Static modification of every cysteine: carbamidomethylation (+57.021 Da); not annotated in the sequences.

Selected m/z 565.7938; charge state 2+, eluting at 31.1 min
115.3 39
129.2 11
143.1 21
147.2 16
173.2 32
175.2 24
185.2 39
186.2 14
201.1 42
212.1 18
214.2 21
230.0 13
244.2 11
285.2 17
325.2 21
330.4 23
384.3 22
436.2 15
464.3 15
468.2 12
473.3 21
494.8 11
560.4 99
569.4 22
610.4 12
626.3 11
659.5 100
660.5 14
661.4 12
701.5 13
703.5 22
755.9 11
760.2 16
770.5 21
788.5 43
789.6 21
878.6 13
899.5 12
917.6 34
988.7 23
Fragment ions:
175.2  y1
473.3  y4
560.4  y5
659.5  y6
330.4  y6²⁺
788.5  y7
917.6  y8
988.7  y9
494.8  y9²⁺
143.1  b2
214.2  b3
384.3  y3-H2O
770.5  y7-H2O
325.2  b4-H2O
115.3  a2
701.5  a8
660.5  y6 13C
789.6  y7 13C
Proposed sequence: AAAEEVSAQVR
Chance of being right: 0.99
Elemental formula: C46H79N15O18
Error: +0.3 ppm
Matched intensity: 60%
Bonds covered: 7 of 10
Species: Deinococcus radiodurans
Order not fixed by the main ion series: A8-V10

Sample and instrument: The proteins were cleaved with trypsin. Method used for fragmentation: HCD. Fragment masses are of low resolution, good to about 0.5 m/z.